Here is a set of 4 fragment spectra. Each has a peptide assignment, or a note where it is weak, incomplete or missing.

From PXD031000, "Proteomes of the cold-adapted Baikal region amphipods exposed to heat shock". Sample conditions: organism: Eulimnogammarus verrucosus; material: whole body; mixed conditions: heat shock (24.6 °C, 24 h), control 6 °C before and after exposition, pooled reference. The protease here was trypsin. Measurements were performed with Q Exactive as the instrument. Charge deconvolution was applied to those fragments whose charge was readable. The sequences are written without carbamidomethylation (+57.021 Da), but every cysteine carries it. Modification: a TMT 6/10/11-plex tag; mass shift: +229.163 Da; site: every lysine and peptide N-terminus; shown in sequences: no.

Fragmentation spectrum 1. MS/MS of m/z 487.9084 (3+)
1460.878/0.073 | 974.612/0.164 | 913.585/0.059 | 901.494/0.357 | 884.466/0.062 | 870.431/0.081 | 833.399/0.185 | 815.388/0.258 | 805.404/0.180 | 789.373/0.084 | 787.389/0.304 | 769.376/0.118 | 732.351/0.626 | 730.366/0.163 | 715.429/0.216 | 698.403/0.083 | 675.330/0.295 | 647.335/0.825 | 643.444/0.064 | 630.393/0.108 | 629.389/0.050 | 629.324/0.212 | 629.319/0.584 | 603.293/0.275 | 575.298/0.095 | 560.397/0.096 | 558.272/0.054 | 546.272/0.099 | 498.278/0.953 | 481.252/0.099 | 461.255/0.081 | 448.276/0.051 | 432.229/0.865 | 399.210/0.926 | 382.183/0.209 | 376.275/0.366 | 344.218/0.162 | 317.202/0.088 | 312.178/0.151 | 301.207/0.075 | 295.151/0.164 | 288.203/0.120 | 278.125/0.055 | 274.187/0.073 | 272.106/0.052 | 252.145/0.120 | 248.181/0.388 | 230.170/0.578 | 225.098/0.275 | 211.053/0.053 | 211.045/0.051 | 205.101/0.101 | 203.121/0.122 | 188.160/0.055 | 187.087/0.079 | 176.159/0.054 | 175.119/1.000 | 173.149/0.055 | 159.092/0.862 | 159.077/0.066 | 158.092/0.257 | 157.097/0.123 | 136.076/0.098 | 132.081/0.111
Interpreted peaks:
175.119  y1
312.178  y2
399.210  y3
498.278  y4
629.319  y5
730.366  y6
787.389  y7
317.202  b1
432.229  b2
675.330  b4
732.351  b5
833.399  b6
158.092  y1-NH3
295.151  y2-NH3
382.183  y3-NH3
481.252  y4-NH3
769.376  y7-H2O
815.388  b6-H2O
461.255  a3
647.335  a4
805.404  a6
159.077  int. GT
225.098  int. SH
159.092  W immonium
230.170  tag ion
ID: SN(+0.98)GWGTMVSHR
Posterior probability: 99%
Could also be: -
Monoisotopic mass: 1460.7033 Da; Precursor mass error: +0.0 ppm; Backbone bonds with an ion: 9 of 10; Precursor neutral mass: 1460.703 Da; Order not shown by the fragments: G3-W4

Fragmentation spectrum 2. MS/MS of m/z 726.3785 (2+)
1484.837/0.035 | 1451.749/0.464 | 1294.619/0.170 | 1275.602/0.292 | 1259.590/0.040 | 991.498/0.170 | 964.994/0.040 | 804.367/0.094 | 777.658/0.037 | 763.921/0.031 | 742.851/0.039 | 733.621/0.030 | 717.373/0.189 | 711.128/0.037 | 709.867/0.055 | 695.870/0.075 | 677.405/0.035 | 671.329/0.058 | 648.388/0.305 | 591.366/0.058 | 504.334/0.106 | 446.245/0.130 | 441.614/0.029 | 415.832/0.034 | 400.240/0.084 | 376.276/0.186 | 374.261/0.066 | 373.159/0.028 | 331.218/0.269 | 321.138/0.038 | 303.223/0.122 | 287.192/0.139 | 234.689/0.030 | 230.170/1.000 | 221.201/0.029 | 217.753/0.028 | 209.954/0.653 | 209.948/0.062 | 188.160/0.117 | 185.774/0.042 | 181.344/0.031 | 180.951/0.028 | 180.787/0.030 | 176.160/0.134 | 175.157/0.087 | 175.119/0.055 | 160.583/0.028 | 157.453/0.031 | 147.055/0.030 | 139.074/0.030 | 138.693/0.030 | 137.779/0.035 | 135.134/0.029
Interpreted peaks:
376.276  y1
504.334  y2
591.366  y3
648.388  y4
991.498  y7
331.218  b1
303.223  a1
717.373  precursor-NH3^2
230.170  tag ion
ID: TENNDGSQK at M+1
Posterior probability: 75%
Could also be: TEN(+0.98)NDGSQK, 5%; TENN(+0.98)DGSQK, 5%
A deamidated peptide is hard to tell from a heavier isotope of the unmodified one.
Precursor neutral mass: 1450.742 Da (M+1 peak)

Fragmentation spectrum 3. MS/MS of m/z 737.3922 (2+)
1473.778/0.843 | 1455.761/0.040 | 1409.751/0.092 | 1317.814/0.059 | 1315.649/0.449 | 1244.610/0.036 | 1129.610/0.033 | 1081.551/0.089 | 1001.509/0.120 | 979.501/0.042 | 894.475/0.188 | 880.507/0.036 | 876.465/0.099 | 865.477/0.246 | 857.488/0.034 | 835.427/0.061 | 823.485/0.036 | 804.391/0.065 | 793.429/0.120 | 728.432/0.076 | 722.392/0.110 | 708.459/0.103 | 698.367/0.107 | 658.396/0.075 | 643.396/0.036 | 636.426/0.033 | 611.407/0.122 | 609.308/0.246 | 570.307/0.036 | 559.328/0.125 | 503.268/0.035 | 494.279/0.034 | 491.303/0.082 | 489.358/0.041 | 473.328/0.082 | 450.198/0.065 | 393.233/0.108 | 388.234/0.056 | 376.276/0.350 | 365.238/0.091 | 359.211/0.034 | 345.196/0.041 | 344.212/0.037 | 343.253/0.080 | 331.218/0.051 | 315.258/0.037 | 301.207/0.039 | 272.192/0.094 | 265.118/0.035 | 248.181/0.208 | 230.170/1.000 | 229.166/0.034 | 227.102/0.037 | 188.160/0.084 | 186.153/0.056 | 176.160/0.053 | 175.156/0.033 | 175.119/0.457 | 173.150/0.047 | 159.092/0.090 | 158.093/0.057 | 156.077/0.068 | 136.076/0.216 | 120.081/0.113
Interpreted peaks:
175.119  y1
865.477  y7
1081.551  y9
393.233  b1
494.279  b2
609.308  b3
722.392  b4
793.429  b5
894.475  b6
158.093  y1-NH3
450.198  y3-NH3
876.465  b6-H2O
365.238  a1
1473.778  precursor
136.076  Y immonium
230.170  tag ion
ID: YTDLATIYER
Posterior probability: 99%
Could also be: -
Monoisotopic mass: 1472.7714 Da; Precursor mass error: -1.1 ppm; Backbone bonds with an ion: 7 of 9; Precursor neutral mass: 1472.770 Da; Termini: one end was not made by the enzyme; Order not shown by the fragments: I7-E9

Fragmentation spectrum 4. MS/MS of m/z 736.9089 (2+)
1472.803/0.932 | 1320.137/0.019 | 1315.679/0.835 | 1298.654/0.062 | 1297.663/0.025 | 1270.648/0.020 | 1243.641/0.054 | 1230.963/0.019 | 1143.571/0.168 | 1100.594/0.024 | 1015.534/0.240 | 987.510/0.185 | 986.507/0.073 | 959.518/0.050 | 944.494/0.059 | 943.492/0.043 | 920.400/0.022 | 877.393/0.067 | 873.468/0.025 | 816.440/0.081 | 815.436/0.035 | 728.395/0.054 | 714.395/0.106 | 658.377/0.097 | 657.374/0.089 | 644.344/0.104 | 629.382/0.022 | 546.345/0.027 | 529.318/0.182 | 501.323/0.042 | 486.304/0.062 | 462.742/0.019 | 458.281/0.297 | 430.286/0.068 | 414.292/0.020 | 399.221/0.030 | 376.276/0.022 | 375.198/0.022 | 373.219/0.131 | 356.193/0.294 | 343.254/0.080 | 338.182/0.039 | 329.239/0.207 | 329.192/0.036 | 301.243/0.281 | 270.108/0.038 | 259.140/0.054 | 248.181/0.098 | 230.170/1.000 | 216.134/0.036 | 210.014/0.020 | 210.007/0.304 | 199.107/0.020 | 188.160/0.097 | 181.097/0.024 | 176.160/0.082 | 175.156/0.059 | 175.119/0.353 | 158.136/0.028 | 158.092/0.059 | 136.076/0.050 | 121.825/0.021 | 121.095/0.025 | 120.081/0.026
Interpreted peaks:
175.119  y1
373.219  y3
529.318  y4
657.374  y5
329.192  y5^2
343.254  b1
458.281  b2
815.436  b5
943.492  b6
158.092  y1-NH3
259.140  y2-NH3
356.193  y3-NH3
430.286  a2
230.170  tag ion
658.377  y5 13C
816.440  b5 13C
944.494  b6 13C
ID: LDLEDQRPTR at M+1
Posterior probability: 99%
Could also be: -
Monoisotopic mass: 1470.7993 Da; Backbone bonds with an ion: 6 of 9; Precursor neutral mass: 1471.803 Da (M+1 peak); Order not shown by the fragments: L3-D5, P8-T9